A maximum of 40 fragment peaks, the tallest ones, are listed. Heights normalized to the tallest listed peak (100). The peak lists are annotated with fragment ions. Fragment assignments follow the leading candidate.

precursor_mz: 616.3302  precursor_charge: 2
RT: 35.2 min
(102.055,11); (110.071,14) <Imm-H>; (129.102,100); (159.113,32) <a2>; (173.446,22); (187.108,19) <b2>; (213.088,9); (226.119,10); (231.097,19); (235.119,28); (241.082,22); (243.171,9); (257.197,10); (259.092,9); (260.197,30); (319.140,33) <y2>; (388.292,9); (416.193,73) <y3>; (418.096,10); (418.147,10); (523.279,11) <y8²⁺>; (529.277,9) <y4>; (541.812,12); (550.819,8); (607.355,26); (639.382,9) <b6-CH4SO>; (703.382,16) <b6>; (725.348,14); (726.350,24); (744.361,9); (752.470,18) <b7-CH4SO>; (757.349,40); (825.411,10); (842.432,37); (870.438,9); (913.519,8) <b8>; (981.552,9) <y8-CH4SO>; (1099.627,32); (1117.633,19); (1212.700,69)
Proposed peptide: SVM(ox)QKIIPHY
Confidence: highly likely
Mods: oxidation on M3; Monoisotopic mass: 1230.6431 Da; Intensity explained: 29%; Bonds covered: 4 of 9; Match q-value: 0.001; Precursor neutral mass: 1230.646 Da; Order taken from the database: S1-V2, M3-I6, H9-Y10

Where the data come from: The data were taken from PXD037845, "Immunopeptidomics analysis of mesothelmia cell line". The specimen is from Homo sapiens. There was no protease digestion in this experiment. Acquisition instrument: Orbitrap Fusion.